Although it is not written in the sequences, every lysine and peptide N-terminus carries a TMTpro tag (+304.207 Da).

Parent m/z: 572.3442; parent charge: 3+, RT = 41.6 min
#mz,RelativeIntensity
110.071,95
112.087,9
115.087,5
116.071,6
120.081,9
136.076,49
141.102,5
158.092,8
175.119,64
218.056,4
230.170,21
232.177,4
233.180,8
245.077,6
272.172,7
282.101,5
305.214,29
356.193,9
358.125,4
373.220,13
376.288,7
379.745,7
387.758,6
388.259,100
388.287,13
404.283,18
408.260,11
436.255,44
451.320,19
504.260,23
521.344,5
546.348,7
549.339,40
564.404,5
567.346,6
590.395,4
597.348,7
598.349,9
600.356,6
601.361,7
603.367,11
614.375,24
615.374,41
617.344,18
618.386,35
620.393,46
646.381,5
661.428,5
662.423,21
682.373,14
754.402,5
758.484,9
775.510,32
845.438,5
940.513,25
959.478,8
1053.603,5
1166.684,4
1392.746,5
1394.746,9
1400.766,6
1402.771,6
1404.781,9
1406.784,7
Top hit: MLIYDPAKR - 99%
Calculated monoisotopic mass: 1714.0097 Da
Mass error: +0.6 ppm
Matched intensity: 44%
Backbone bonds with an ion: 5 of 8
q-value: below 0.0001
Taxon: Homo sapiens
Observed mass: 1714.011 Da
Matched peaks: 112.087 imm. R-NH3; 136.076 imm. Y; 158.092 y1-NH3; 175.119 y1; 305.214 whole tag; 379.745 y4-NH3^2; 388.259 y4^2; 408.260 a1; 436.255 b1; 521.344 a2; 549.339 b2; 590.395 y2-NH3; 661.428 y3-NH3; 662.423 b3; 758.484 y4-NH3; 775.510 y4; 940.513 b5; 1053.603 y6; 1166.684 y7

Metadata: Sample origin: Homo sapiens. Experimental condition: strain: LNCaP; material: nuclear lysate. Proteolysis was carried out with trypsin. The measurements used Orbitrap Exploris 480 as the mass spectrometer and HCD for fragmentation.